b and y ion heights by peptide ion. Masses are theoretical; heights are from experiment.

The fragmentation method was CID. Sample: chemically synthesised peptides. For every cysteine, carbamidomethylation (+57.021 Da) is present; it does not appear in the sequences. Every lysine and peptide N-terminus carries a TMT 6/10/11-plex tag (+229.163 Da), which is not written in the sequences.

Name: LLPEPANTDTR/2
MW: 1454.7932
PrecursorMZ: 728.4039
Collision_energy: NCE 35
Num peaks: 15
276.167 47 y2
343.254 42 b1
456.338 56 b2
557.280 2 y10^2+
606.284 1 y5
682.434 38 b4
774.374 43 y7
850.524 4 b6
903.417 2 y8
964.567 5 b7
1000.469 100 y9
1065.614 2 b8
1113.553 23 y10
1180.641 80 b9
1281.689 2 b10

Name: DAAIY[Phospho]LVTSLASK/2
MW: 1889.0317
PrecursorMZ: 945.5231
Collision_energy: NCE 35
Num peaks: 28
345.197 51 b1
376.276 35 y1
416.234 50 b2
418.258 1 y6^2+
463.308 44 y2
487.271 78 b3
524.334 1 y8^2+
534.345 58 y3
600.355 42 b4
647.429 44 y4
702.391 4 y10^2+
734.461 63 y5
773.428 5 y12^2+
835.509 100 y6
843.385 50 b5
934.577 26 y7
956.469 32 b6
1047.661 35 y8
1055.538 84 b7
1156.585 12 b8
1243.617 4 b9
1290.691 43 y9
1356.701 3 b10
1403.775 50 y10
1427.739 27 b11
1474.812 39 y11
1514.771 7 b12
1545.849 42 y12

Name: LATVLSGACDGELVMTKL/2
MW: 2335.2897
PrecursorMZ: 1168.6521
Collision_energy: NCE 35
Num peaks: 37
343.254 8 b1
414.291 12 b2
489.360 8 y2
515.339 28 b3
590.407 18 y3
614.407 40 b4
721.448 40 y4
727.492 63 b5
733.383 2 y11^2+
805.410 2 y13^2+
814.524 33 b6
820.516 19 y5
871.545 14 b7
911.486 1 y15^2+
933.600 24 y6
942.582 19 b8
962.010 4 y16^2+
997.529 3 y17^2+
1062.643 8 y7
1102.613 34 b9
1119.665 100 y8
1217.640 64 b10
1234.691 11 y9
1274.661 3 b11
1394.722 24 y10
1403.704 19 b12
1465.759 11 y11
1516.788 14 b13
1522.781 40 y12
1609.813 49 y13
1615.856 23 b14
1722.897 34 y14
1746.897 11 b15
1821.965 9 y15
1847.944 4 b16
1923.013 6 y16
1994.050 8 y17

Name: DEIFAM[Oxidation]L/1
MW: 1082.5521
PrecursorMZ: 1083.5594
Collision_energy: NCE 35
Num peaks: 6
345.197 8 b1
474.240 33 b2
587.324 48 b3
734.392 64 b4
805.429 100 b5
952.465 44 b6